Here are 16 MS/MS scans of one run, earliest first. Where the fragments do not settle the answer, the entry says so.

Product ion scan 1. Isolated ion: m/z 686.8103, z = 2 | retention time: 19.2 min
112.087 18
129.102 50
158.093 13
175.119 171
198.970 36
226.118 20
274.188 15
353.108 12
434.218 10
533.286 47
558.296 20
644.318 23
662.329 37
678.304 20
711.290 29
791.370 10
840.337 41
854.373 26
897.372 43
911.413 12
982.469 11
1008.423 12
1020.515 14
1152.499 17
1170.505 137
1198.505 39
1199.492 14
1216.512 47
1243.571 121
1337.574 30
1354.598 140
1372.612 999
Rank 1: ESNKTEEVC(cam)VR with a sodium ion in place of a proton (+21.982 Da) (unlocalised), probability 0.90
Ion assignments:
- imm. R-NH3, 112.087
- y(1)-NH3+, 158.093
- y(1)+, 175.119
- y(2)+, 274.188
- b(3)+, 353.108
- y(3)+, 434.218
- y(4)+, 533.286
- y(5)-H2O+, 644.318
- y(5)+, 662.329
- precursor-NH3++, 678.304
- b(6)+, 711.290
- y(6)+, 791.370
- b(7)+, 840.337
- y(8)+, 1020.515
- a(10)+, 1170.505
- b(10)+, 1198.505
- precursor+, 1372.612

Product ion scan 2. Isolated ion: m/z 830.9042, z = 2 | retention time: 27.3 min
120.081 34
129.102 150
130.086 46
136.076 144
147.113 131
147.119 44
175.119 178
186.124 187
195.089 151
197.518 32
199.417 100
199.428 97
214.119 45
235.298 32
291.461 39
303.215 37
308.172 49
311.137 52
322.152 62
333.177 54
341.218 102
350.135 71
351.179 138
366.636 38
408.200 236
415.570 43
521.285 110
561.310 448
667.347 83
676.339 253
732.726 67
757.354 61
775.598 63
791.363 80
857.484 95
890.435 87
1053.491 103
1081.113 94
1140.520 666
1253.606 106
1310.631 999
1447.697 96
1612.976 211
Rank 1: (cam)-GVHGLSYVDDGSGGKR, probability 0.75; anything else, probability 0.25
Ion assignments:
- imm. Y, 136.076
- y(1)+, 175.119
- a(2)+, 186.124
- internal HG, 195.089
- b(2)+, 214.119
- y(2)+, 303.215
- internal HGL, 308.172
- b(3)+, 351.179
- b(4)+, 408.200
- b(5)+, 521.285
- y(6)+, 561.310
- y(7)+, 676.339
- y(8)+, 791.363
- y(9)+, 890.435
- y(10)+, 1053.491
- y(12)+, 1253.606
- y(13)+, 1310.631
- y(14)+, 1447.697

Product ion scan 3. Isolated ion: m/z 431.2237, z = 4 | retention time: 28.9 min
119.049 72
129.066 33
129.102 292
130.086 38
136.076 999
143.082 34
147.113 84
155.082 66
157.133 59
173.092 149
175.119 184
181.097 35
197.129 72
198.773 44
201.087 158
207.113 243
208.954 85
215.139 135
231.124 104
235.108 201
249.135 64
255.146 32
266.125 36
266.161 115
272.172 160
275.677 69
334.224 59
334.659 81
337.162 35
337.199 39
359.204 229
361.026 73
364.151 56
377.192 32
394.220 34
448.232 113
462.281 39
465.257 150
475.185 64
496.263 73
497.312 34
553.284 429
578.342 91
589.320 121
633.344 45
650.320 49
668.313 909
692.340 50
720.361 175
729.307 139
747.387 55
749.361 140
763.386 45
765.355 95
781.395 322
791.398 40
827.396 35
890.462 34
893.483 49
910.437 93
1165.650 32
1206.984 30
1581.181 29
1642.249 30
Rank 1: KHQAIYAEIN(deam)GHSPR, probability 0.99
Modifications: deamidation on N10
Chemical formula: C75H116N24O23
Bonds covered: 12 of 14
From protein: Spectrin alpha chain (A0A5K4F8H0)
Ion assignments:
- imm. Y, 136.076
- internal AE-CO, 173.092
- y(1)+, 175.119
- internal AE, 201.087
- internal YA-CO, 207.113
- internal YA, 235.108
- b(2)-NH3+, 249.135
- y(2)-NH3+, 255.146
- internal HQ, 266.125
- b(2)+, 266.161
- y(2)+, 272.172
- y(6)++, 334.659
- internal HQA, 337.162
- y(3)+, 359.204
- internal YAE, 364.151
- b(3)-NH3+, 377.192
- b(3)+, 394.220
- b(4)-NH3+, 448.232
- b(4)+, 465.257
- y(4)+, 496.263
- y(5)+, 553.284
- b(5)+, 578.342
- y(6)+, 668.313
- y(7)-H2O+, 763.386
- y(7)+, 781.395
- y(8)+, 910.437

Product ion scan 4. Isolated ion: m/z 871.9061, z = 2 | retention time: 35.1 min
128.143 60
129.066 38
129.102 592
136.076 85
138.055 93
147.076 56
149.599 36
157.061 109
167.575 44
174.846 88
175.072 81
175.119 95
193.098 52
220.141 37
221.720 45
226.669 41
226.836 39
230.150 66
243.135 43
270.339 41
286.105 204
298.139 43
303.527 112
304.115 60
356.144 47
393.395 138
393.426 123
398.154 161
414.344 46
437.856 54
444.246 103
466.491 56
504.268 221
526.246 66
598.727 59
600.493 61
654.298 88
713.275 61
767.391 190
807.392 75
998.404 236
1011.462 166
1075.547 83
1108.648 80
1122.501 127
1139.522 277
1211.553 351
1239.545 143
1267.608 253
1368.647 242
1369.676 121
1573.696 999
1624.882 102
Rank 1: SSEATKQEDQIKDEL and a sodium ion in place of a proton (+21.982 Da), position not fixed by the fragments, probability 0.90
Ion assignments:
- a(2)+, 147.076
- b(2)-H2O+, 157.061
- b(2)+, 175.072
- y(2)-H2O+, 243.135
- b(3)-H2O+, 286.105
- b(3)+, 304.115
- y(3)+, 398.154
- y(4)+, 526.246
- y(6)+, 767.391
- y(8)+, 1011.462
- y(9)-NH3+, 1122.501
- y(9)+, 1139.522
- y(10)+, 1267.608
- y(11)+, 1368.647

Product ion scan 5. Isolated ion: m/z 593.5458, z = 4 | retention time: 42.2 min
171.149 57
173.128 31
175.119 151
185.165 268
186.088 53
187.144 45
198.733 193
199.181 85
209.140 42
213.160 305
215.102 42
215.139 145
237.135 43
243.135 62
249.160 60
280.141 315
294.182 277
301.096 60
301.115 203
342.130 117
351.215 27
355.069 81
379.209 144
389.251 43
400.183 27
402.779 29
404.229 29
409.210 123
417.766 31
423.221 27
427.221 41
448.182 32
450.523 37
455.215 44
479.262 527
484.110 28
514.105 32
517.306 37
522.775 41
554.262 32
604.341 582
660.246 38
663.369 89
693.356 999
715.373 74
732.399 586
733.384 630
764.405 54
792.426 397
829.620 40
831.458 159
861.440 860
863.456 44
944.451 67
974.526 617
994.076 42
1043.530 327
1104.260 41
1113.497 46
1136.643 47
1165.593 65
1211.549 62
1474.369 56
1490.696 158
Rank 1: AAHVQRPAPDFC(cam)GTAVVDGQFK, probability 0.90
Modifications: carbamidomethylation on C12
Chemical formula: C104H159N31O31S
Bonds covered: 10 of 21
Cleavage: one end was not made by the enzyme
Ion assignments:
- b(3)+, 280.141
- y(2)+, 294.182
- internal DGQ, 301.115
- a(4)+, 351.215
- b(4)+, 379.209
- internal VDGQ, 400.183
- y(3)-H2O+, 404.229
- internal DGQF, 448.182
- y(4)+, 479.262
- b(6)+, 663.369
- y(6)+, 693.356
- y(7)+, 792.426
- b(8)+, 831.458
- y(8)+, 863.456
- b(10)+, 1043.530
- b(14)-H2O+, 1490.696

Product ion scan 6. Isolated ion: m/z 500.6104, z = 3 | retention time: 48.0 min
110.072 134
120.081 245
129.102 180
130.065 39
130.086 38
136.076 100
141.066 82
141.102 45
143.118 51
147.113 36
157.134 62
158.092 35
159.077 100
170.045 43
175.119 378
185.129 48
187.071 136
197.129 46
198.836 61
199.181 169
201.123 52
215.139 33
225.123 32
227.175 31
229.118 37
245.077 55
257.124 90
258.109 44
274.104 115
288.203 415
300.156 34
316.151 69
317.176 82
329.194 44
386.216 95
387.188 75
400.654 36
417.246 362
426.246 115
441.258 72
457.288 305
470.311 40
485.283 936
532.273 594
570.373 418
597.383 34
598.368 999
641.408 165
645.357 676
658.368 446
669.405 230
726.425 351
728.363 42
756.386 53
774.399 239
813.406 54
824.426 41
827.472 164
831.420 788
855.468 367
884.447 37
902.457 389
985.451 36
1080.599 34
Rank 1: (cam)-RATVLAGELDELR, probability 0.65; anything else, probability 0.35
Ion assignments:
- internal LA-CO, 157.134
- y(1)-NH3+, 158.092
- internal GE-CO, 159.077
- y(1)+, 175.119
- internal LA, 185.129
- internal GE, 187.071
- internal TV, 201.123
- internal LD, 229.118
- internal DE, 245.077
- internal AGE, 258.109
- y(2)+, 288.203
- internal GEL, 300.156
- b(3)+, 386.216
- y(3)+, 417.246
- a(4)+, 457.288
- b(4)+, 485.283
- y(4)+, 532.273
- a(5)+, 570.373
- b(5)+, 598.368
- a(6)+, 641.408
- y(5)+, 645.357
- b(6)+, 669.405
- b(7)+, 726.425
- y(6)-H2O+, 756.386
- y(6)+, 774.399
- y(7)-H2O+, 813.406
- a(8)+, 827.472
- y(7)+, 831.420
- b(8)+, 855.468
- y(8)-H2O+, 884.447
- y(8)+, 902.457

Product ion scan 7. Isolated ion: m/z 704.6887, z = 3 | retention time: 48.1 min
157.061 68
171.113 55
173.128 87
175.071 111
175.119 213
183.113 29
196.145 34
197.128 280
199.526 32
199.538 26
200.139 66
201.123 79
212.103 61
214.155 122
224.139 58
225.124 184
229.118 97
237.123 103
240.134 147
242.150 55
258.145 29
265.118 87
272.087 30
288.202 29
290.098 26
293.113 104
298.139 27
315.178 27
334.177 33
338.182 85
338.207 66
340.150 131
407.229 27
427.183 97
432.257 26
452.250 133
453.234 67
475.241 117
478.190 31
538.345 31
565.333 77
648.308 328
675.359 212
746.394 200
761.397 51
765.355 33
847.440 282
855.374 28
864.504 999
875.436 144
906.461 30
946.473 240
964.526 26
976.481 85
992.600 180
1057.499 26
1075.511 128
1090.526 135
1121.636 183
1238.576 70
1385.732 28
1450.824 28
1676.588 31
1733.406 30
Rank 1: QLLN(deam)LPNNNNETASLHYR, probability 0.90
Modifications: deamidation on N4
Chemical formula: C90H142N28O31
Bonds covered: 10 of 17
From protein: Dynactin subunit 1 (A0A3Q0KPL2)
Ion assignments:
- y(1)+, 175.119
- a(2)+, 214.155
- b(2)-H2O+, 224.139
- b(2)-NH3+, 225.124
- b(2)+, 242.150
- y(2)+, 338.182
- b(3)-NH3+, 338.207
- b(4)-H2O+, 452.250
- b(4)-NH3+, 453.234
- y(3)+, 475.241
- b(5)-H2O+, 565.333
- y(5)+, 675.359
- y(6)+, 746.394
- y(13)++, 765.355
- y(7)+, 847.440
- y(8)+, 976.481
- y(9)+, 1090.526

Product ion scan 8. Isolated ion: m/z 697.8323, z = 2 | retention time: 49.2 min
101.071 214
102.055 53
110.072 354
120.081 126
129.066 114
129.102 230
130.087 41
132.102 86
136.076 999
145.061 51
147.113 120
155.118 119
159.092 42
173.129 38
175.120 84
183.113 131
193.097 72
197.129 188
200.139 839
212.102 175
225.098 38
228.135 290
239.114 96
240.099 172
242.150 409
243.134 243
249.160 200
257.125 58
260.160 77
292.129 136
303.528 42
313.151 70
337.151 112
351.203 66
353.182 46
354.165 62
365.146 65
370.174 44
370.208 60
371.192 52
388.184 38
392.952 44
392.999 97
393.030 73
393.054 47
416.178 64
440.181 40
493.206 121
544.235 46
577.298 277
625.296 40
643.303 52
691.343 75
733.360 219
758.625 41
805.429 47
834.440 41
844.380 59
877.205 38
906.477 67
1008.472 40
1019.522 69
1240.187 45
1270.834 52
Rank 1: NISGN(deam)GVSGGYQQI, probability 0.85; anything else, probability 0.15
Modifications: deamidation on N5
Chemical formula: C58H91N17O23
Bonds covered: 6 of 13
From protein: Lysosome-associated membrane glycoprotein 5 (G4VSF3)
Ion assignments:
- imm. Q, 101.071
- y(1)+, 132.102
- imm. Y, 136.076
- a(2)+, 200.139
- b(2)+, 228.135
- y(2)-H2O+, 242.150
- y(2)-NH3+, 243.134
- y(2)+, 260.160
- internal SGGY, 365.146
- y(3)-H2O+, 370.208
- y(3)-NH3+, 371.192
- b(6)+, 544.235
- b(7)-H2O+, 625.296
- b(7)+, 643.303
- b(10)+, 844.380

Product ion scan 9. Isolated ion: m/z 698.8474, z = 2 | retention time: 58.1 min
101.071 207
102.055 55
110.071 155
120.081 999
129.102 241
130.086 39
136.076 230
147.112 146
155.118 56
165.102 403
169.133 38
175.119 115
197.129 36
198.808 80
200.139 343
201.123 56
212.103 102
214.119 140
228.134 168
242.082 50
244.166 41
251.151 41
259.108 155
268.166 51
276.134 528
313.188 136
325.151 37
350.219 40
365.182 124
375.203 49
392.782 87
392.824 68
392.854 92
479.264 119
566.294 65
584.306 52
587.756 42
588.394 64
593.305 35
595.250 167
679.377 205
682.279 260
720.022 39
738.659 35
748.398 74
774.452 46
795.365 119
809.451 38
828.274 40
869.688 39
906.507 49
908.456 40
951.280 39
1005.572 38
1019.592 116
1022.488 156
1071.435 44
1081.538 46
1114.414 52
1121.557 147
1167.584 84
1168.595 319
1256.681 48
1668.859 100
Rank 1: FQVNLISPSS(ph)PK, probability 0.90; FQVNLISPS(ph)SPK, probability 0.10
Modifications: phosphorylation on S10
Chemical formula: C60H98N15O21P
Bonds covered: 8 of 11
Ion assignments, assuming the first:
- imm. Q, 101.071
- imm. F, 120.081
- y(1)-H2O+, 129.102
- y(1)-NH3+, 130.086
- y(1)+, 147.112
- y(2)+, 244.166
- b(2)-NH3+, 259.108
- b(2)+, 276.134
- y(3)-H3PO4+, 313.188
- b(3)+, 375.203
- y(6)-H3PO4+, 584.306
- y(5)+, 595.250
- y(6)+, 682.279
- y(7)+, 795.365
- y(8)+, 908.456
- y(9)+, 1022.488
- y(10)+, 1121.557

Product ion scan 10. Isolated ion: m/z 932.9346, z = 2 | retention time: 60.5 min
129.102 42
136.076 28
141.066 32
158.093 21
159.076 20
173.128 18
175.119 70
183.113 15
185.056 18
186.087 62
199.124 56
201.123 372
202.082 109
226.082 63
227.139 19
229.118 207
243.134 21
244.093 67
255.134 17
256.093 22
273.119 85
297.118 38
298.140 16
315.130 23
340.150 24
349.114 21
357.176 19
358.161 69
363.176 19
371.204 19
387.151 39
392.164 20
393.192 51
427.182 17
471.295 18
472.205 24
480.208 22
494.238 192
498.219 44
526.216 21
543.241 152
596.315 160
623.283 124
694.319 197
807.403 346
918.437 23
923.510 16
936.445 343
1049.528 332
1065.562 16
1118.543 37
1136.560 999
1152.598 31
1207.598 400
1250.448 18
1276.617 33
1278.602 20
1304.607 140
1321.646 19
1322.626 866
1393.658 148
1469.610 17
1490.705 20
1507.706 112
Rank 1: DLENAN(deam)ASLELAETSMR, probability 0.99
Modifications: deamidation on N6
Chemical formula: C75H125N21O32S
Bonds covered: 14 of 16
Ion assignments:
- internal AS-H2O, 141.066
- y(1)-NH3+, 158.093
- internal AS, 159.076
- y(1)+, 175.119
- internal NA, 186.087
- a(2)+, 201.123
- internal EN-H2O, 226.082
- b(2)+, 229.118
- internal LE, 243.134
- internal EN, 244.093
- internal ENA-H2O, 297.118
- internal ENA, 315.130
- b(3)-H2O+, 340.150
- internal LEN, 357.176
- b(3)+, 358.161
- y(3)+, 393.192
- b(4)+, 472.205
- y(4)+, 494.238
- b(5)-NH3+, 526.216
- b(5)+, 543.241
- y(5)+, 623.283
- y(6)+, 694.319
- y(7)+, 807.403
- y(8)-H2O+, 918.437
- y(8)+, 936.445
- y(9)+, 1049.528
- y(10)-H2O+, 1118.543
- y(10)+, 1136.560
- y(11)+, 1207.598
- y(12)-H2O+, 1304.607
- y(12)+, 1322.626
- y(13)+, 1393.658
- y(14)+, 1507.706

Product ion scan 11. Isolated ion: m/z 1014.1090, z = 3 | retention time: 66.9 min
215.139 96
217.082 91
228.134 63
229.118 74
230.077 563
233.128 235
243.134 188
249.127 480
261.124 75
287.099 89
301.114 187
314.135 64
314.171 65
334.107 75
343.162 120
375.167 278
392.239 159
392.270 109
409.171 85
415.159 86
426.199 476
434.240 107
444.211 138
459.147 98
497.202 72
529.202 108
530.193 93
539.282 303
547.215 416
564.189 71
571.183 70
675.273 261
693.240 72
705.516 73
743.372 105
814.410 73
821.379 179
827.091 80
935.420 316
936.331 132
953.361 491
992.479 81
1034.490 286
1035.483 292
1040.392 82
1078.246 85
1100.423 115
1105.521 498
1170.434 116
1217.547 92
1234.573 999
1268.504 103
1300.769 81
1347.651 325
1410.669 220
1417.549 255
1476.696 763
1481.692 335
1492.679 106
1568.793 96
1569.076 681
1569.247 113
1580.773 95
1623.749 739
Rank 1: KASFSQGDNVAELEFPYNGDQYDSEVM, probability 0.90
Modifications: none
Chemical formula: C132H190N32O49S
Bonds covered: 10 of 26
From protein: Uncharacterized protein (G4VJC1)
Cleavage: one end was not made by the enzyme
Ion assignments:
- y(2)+, 249.127
- internal GDN, 287.099
- internal QGD, 301.114
- internal AEL, 314.171
- internal PYN, 375.167
- internal QGDN, 415.159
- b(4)+, 434.240
- internal PYNGD, 547.215
- internal PYNGDQ, 675.273
- b(8)+, 821.379
- b(9)+, 935.420
- b(10)+, 1034.490
- b(11)+, 1105.521
- b(12)-NH3+, 1217.547
- b(12)+, 1234.573
- b(13)+, 1347.651
- y(12)+, 1417.549
- b(14)+, 1476.696

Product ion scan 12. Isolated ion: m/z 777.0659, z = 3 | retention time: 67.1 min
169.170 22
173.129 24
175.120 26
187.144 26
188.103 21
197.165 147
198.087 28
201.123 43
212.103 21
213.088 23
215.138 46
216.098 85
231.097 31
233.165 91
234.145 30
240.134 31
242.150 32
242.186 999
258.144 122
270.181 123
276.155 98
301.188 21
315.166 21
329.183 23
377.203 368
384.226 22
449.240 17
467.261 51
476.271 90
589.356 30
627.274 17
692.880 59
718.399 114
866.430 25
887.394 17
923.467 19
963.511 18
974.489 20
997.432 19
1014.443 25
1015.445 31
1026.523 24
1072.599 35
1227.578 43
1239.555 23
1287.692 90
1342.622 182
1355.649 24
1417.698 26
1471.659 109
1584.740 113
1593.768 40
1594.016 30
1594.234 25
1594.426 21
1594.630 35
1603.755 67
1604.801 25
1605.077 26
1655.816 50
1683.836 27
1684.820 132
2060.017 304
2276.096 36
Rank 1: (cam)-LVNTLQADADRLEDELVTEK, probability 0.65; anything else, probability 0.35
Ion assignments:
- internal VT-CO, 173.129
- internal TL-CO, 187.144
- internal NT-CO, 188.103
- internal NT-H2O, 198.087
- internal VT, 201.123
- internal TE-H2O, 213.088
- internal TL, 215.138
- internal NT, 216.098
- internal TE, 231.097
- internal LQ, 242.150
- a(2)+, 242.186
- y(2)-H2O+, 258.144
- b(2)+, 270.181
- y(2)+, 276.155
- internal VNT, 315.166
- internal NTL, 329.183
- y(3)+, 377.203
- b(3)+, 384.226
- b(4)-H2O+, 467.261
- y(4)+, 476.271
- y(5)+, 589.356
- y(6)+, 718.399
- y(15)++, 866.430
- y(18)+, 2060.017

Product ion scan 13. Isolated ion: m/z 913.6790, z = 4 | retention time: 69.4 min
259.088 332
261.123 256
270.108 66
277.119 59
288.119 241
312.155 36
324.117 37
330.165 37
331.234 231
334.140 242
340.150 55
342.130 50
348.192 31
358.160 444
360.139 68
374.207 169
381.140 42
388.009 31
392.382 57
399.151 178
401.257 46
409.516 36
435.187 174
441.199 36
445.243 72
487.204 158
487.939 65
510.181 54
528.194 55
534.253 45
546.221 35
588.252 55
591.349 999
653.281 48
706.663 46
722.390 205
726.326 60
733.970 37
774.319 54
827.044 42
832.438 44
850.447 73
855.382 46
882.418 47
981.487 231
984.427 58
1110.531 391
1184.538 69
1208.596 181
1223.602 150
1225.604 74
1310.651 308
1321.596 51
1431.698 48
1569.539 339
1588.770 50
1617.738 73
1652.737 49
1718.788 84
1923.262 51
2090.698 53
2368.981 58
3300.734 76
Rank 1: DLEETGEFVSLPLDRDEEEHSIEMQMPYIAK as its M+1 isotope, probability 0.90
Modifications: none
Chemical formula: C158H244N38O57S2
Bonds covered: 11 of 30
From protein: Protein MEMO1 (A0A3Q0KTB5)
Ion assignments:
- internal PY, 261.123
- internal ETG-H2O, 270.108
- internal EF, 277.119
- internal ETG, 288.119
- a(3)+, 330.165
- y(3)+, 331.234
- internal GEF, 334.140
- b(3)-H2O+, 340.150
- internal EET-H2O, 342.130
- internal YIA, 348.192
- b(3)+, 358.160
- internal EET, 360.139
- internal PYI, 374.207
- internal TGEF, 435.187
- internal PYIA, 445.243
- b(4)+, 487.204
- b(5)+, 588.252
- y(5)+, 591.349
- y(6)+, 722.390
- b(7)+, 774.319
- y(7)+, 850.447
- y(8)+, 981.487
- y(9)+, 1110.531
- y(11)+, 1310.651

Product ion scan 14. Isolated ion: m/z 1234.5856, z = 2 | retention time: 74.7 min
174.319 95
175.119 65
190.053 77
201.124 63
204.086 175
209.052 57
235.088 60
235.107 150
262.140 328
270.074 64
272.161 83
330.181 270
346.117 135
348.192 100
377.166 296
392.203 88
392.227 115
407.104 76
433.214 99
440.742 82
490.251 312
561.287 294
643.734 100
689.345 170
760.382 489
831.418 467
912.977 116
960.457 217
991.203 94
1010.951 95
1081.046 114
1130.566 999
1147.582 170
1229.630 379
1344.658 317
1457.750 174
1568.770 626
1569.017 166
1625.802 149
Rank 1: FSLAMDC(cam)GQLDVGLEAAQALDDK as its M+1 isotope, probability 0.99
Modifications: carbamidomethylation on C7
Chemical formula: C104H167N27O38S2
Bonds covered: 14 of 22
From protein: Coatomer subunit alpha (A0A5K4F234)
Ion assignments:
- internal SL, 201.124
- b(2)+, 235.107
- y(2)+, 262.140
- internal SLA, 272.161
- b(3)-H2O+, 330.181
- internal C(cam)GQ, 346.117
- b(3)+, 348.192
- y(3)+, 377.166
- internal MDC(cam), 407.104
- y(4)+, 490.251
- y(5)+, 561.287
- y(6)+, 689.345
- y(7)+, 760.382
- y(8)+, 831.418
- y(9)+, 960.457
- y(11)+, 1130.566
- y(12)+, 1229.630
- y(13)+, 1344.658
- y(14)+, 1457.750
- y(15)-NH3+, 1568.770
- y(16)-NH3+, 1625.802

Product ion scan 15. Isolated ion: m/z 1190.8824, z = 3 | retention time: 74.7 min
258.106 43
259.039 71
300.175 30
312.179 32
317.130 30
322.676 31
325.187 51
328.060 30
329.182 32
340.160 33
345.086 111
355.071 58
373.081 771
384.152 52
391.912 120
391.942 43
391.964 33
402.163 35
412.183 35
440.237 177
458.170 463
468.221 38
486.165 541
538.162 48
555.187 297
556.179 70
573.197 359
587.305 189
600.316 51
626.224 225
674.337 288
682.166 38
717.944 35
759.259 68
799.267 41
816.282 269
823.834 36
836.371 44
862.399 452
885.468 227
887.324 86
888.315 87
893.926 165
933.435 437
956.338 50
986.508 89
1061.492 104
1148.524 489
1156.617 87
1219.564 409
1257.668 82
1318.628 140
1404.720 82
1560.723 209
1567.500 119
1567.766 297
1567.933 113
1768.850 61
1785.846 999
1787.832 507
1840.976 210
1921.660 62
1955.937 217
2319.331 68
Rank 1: C(pyrocam)DNLSADGASVIGLQMGLPQNQVASQAGMSFGAHR, probability 0.40; anything else, probability 0.60
Ion assignments:
- b(2)+, 259.039
- y(2)+, 312.179
- internal QMG, 317.130
- internal PQN, 340.160
- a(3)+, 345.086
- b(3)-H2O+, 355.071
- b(3)+, 373.081
- y(4)+, 440.237
- a(4)+, 458.170
- internal PQNQ, 468.221
- b(4)+, 486.165
- b(5)-H2O+, 555.187
- b(5)+, 573.197
- y(5)+, 587.305
- b(6)-H2O+, 626.224
- y(6)+, 674.337
- b(7)+, 759.259
- b(8)+, 816.282
- y(8)+, 862.399
- b(9)+, 887.324
- y(9)+, 933.435
- b(10)-H2O+, 956.338
- y(10)+, 1061.492
- y(11)+, 1148.524
- y(12)+, 1219.564
- y(13)+, 1318.628
- y(15)+, 1560.723
- y(19)+, 1955.937

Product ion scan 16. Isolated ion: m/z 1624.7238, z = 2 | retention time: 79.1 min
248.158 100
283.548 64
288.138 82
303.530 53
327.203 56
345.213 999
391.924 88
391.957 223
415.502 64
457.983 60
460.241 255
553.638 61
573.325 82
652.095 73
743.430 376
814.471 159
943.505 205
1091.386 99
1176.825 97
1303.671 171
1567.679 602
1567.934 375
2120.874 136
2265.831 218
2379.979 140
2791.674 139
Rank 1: VMGMGQNMGYDAQNDAYVDMIEAGIIDPTK as its M+1 isotope, probability 0.70; VMGMGQNMGYDAQN(deam)DAYVDMIEAGIIDPTK, probability 0.05; VMGMGQN(deam)MGYDAQNDAYVDMIEAGIIDPTK, probability 0.05; anything else, probability 0.20
Ion assignments, assuming the first:
- y(2)+, 248.158
- b(3)+, 288.138
- y(3)-H2O+, 327.203
- y(3)+, 345.213
- y(4)+, 460.241
- y(5)+, 573.325
- y(7)+, 743.430
- y(8)+, 814.471
- y(9)+, 943.505

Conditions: Taxonomy: Schistosoma mansoni. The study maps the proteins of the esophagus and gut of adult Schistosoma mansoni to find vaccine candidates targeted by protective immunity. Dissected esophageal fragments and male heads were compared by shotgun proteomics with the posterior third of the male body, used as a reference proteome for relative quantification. Experimental condition: material: esophageal fragment; time: adult, 45 days after mouse infection. Enzymatic digestion was performed using trypsin.